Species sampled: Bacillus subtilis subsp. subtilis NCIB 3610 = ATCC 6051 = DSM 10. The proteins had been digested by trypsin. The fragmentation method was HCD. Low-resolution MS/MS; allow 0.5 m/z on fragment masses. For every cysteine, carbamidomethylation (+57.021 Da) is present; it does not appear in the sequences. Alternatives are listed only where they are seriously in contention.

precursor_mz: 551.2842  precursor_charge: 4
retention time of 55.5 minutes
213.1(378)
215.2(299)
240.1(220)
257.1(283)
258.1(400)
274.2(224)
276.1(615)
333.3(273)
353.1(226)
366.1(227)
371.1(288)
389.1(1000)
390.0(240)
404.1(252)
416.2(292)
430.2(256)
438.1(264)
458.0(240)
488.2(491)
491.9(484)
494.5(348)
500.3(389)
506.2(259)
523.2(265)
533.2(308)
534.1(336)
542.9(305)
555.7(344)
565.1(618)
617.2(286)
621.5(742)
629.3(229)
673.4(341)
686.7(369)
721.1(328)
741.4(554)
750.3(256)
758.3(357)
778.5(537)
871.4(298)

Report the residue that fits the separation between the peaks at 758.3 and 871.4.
That is a gap of 113.1, so it matches leucine or isoleucine (L/I) (residue mass 113.1).

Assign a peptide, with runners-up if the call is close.
CDLVSEQELEQLENVLRK
Probability correct: 99%
Not ruled out: none in contention

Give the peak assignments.
416.2 (y3) | 629.3 (y5) | 758.3 (y6) | 871.4 (y7) | 565.1 (y9(2+)) | 621.5 (y10(2+)) | 750.3 (y12(2+)) | 276.1 (b2) | 389.1 (b3) | 488.2 (b4) | 778.5 (b13-18(2+)) | 371.1 (b3-18 or y9-18(3+)) | 500.3 (y12(3+) or y8(2+)) | 390.0 (b3 M+1)

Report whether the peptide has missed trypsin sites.
It contains 1, located after R17.

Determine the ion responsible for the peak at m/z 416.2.
What appears at m/z 416.2 is y3, namely the last 3 residues (LRK), charge 1+.

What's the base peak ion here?
Ion: b3. m/z: 389.1. Corresponds to the first 3 residues (CDL), charge 1+.

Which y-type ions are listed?
y3, y5, y6, y7, y9, y10 and y12.